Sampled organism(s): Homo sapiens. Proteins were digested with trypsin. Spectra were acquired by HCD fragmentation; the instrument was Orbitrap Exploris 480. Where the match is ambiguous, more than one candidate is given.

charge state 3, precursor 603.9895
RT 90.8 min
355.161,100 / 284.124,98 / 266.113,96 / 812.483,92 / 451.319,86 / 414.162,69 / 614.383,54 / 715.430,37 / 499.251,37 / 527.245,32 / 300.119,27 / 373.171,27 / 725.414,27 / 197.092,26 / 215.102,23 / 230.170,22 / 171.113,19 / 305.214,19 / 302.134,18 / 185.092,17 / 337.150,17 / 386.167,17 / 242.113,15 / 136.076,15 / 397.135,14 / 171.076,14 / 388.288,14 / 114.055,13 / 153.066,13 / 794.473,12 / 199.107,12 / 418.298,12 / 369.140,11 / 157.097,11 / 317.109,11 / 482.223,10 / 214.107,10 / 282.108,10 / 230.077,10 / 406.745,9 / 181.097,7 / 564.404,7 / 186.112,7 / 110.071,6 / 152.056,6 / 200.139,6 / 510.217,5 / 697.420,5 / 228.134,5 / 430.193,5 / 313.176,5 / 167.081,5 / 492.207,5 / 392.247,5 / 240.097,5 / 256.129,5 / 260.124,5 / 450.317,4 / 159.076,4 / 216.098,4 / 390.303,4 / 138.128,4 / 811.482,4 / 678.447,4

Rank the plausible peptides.
(+42.01)-ATSAVPSDNLPTYK(+304.21) 0.99

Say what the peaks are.
114.055 b_1, 136.076 immonium Y, 157.097 PS-CO internal, 159.076 SA internal, 167.081 PS-H2O internal, 171.113 AV internal, 181.097 PT-H2O internal, 185.092 PS internal, 197.092 b_2-H2O, 199.107 PT internal, 200.139 NL-CO internal, 215.102 b_2, 228.134 NL internal, 230.077 DN internal, 242.113 TSA-H2O internal, 260.124 TSA internal, 282.108 PSD-H2O internal, 284.124 b_3-H2O, 300.119 PSD internal, 302.134 b_3, 305.214 whole tag, 317.109 SDN internal, 355.161 b_4-H2O, 373.171 b_4, 406.745 y_4^2, 414.162 PSDN internal, 430.193 SDNL internal, 451.319 y_1, 527.245 PSDNL internal, 614.383 y_2, 697.420 y_3-H2O, 715.430 y_3, 794.473 y_4-H2O, 812.483 y_4